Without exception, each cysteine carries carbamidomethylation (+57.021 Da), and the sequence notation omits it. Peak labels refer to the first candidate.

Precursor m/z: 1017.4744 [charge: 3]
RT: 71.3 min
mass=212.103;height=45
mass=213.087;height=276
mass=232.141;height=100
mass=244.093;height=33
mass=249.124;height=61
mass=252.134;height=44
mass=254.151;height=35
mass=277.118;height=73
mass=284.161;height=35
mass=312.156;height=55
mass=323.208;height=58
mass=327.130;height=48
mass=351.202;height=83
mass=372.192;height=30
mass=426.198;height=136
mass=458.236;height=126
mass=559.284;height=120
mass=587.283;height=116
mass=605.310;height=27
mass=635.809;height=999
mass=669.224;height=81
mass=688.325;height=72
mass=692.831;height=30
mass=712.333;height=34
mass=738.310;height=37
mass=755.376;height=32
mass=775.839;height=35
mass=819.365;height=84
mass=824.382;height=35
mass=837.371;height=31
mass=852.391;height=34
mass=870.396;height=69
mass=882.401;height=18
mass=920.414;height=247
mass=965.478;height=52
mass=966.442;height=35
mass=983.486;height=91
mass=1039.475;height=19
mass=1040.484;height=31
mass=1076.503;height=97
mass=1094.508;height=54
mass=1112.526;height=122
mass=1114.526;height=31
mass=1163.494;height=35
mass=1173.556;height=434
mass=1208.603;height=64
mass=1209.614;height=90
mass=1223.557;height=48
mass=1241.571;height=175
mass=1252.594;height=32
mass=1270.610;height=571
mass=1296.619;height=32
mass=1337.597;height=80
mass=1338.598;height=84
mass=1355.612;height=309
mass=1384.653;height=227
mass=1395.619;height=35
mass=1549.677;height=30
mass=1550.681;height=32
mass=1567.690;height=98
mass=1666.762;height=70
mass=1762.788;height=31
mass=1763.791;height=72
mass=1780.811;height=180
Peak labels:
- int NP, 212.10
- int PD, 213.09
- y2, 232.14
- int EN, 244.09
- a2, 249.12
- int PPG, 252.13
- int PGV, 254.15
- b2, 277.12
- int PDV, 312.16
- int NPD, 327.13
- int PPGV, 351.20
- b3-H2O, 372.19
- int NPDV, 426.20
- y4, 458.24
- y5, 559.28
- y11²⁺, 587.28
- y12²⁺, 635.81
- y6, 688.33
- y13²⁺, 692.83
- b6, 755.38
- b13-NH3²⁺, 775.84
- y7, 819.37
- b7-H2O, 852.39
- b7, 870.40
- y8, 920.41
- b8-H2O, 965.48
- b8, 983.49
- y10, 1076.50
- b9-H2O, 1094.51
- b9, 1112.53
- y11, 1173.56
- b10-H2O, 1223.56
- b10, 1241.57
- y12-H2O, 1252.59
- y12, 1270.61
- b11-H2O, 1337.60
- b11-NH3, 1338.60
- b11, 1355.61
- y13, 1384.65
- b13-H2O, 1549.68
- b13-H2O 13C, 1550.68
- b13, 1567.69
- b14, 1666.76
- b15-H2O, 1762.79
- b15-NH3, 1763.79
- b15, 1780.81
Matches:
#1 EFIEVHDLEENPDVNPPGVTMETPEGR - 99%
Mods: none
Explained intensity: 89%
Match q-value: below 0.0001
Protein match: Uncharacterized protein (MXAN_3025, Q1D7Y9)
Protein's organism: Myxococcus xanthus
Measured neutral mass: 3049.401 Da
Stretches of unproven order: E1-F2, I3-H6, P12-D13, G18-V19, P24-E25, G26-R27

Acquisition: The material is from Myxococcus xanthus DK 1622. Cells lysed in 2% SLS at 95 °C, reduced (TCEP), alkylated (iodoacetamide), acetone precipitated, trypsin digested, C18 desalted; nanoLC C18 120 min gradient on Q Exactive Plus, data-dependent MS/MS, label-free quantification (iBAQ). The proteins had been digested by trypsin.